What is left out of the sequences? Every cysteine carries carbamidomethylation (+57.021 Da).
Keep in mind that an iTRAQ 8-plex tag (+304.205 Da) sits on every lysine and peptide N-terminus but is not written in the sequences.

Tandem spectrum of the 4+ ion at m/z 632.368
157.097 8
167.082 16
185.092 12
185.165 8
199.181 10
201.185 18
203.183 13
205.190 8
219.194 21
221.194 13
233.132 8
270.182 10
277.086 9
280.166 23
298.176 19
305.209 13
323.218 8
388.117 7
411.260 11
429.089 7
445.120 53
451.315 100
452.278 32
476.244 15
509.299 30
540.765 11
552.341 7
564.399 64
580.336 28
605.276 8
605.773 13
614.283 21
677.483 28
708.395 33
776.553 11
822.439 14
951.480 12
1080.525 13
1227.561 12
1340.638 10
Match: FGAQNEEM[Oxidation]LPSILVLLK
Estimated confidence: 99%
Modifications: oxidation on M8
Elemental formula: C101[13C]14H192N26[15N]2O32S
Intensity explained: 67%
From protein: Coatomer subunit gamma-1 (Copg1, Q4AEF8)
Residues: 498-514
Neutral mass: 2525.443 Da
Order not fixed by the main ion series: P10-L13
Identified fragments: int. PS-28 at 157.097; int. PS-18 at 167.082; int. PS at 185.092; int. EM[Oxidation] at 277.086; int. LPS-18 at 280.166; int. LPS at 298.176; cleaved tag at 305.209; int. LPSI at 411.260; y1 at 451.315; b1 at 452.278; b2 at 509.299; a3 at 552.341; y2 at 564.399; b3 at 580.336; y3 at 677.483; b4 at 708.395; y4 at 776.553; b5 at 822.439; b6 at 951.480; b7 at 1080.525; b8 at 1227.561; b9 at 1340.638

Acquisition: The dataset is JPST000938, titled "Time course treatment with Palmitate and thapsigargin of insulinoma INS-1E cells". Organism(s): Rattus rattus. Sample conditions: material: INS-1E insulinoma cells; strain: INS-1E. Protease for the digest: trypsin. Spectra from LTQ Orbitrap Velos, fragmentation method HCD.